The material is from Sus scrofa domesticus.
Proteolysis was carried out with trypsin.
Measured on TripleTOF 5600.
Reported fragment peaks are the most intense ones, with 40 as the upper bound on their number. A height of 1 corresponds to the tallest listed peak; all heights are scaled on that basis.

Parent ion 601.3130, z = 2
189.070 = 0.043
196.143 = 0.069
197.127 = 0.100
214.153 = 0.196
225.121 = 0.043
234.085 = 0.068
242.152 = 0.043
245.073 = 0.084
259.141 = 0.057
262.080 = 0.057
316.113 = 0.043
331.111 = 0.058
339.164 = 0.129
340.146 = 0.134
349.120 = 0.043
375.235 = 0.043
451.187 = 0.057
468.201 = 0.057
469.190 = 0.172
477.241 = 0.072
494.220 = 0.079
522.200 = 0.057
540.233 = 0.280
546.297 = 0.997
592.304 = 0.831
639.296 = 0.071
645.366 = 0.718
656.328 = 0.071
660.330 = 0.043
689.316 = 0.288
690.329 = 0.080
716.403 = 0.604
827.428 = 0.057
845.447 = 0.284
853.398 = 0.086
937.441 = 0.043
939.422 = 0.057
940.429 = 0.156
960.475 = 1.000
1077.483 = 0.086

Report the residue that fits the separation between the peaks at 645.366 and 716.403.
The two peaks differ by 71.037; this matches alanine (A), residue mass 71.037.

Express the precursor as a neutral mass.
It comes to 1200.611 Da, via (m/z − 1.00728) × 2.

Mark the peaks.
- 214.153: a2
- 225.121: b2-NH3
- 242.152: b2
- 259.141: y2-NH3
- 316.113: internal-DEA
- 339.164: b3-H2O
- 340.146: b3-NH3
- 375.235: y3
- 468.201: b4-H2O
- 469.190: b4-NH3
- 540.233: b5-NH3
- 546.297: y5
- 592.304: parent-H2O++
- 639.296: b6-NH3
- 645.366: y6
- 656.328: b6
- 716.403: y7
- 827.428: y8-H2O
- 845.447: y8
- 960.475: y9

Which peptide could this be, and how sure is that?
QLDEAVGNVTR, probability 99%

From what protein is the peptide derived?
A-kinase anchor 110kDa C-terminal domain-containing protein (A0A8D1C9E9), residues 833 to 843 (other genes whose proteins hold it: 10).

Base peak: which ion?
The peak at m/z 960.475 belongs to y9, i.e. the last 9 residues (DEAVGNVTR), charge 1+.

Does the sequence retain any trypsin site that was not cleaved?
There are none.

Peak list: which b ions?
b2 and b6.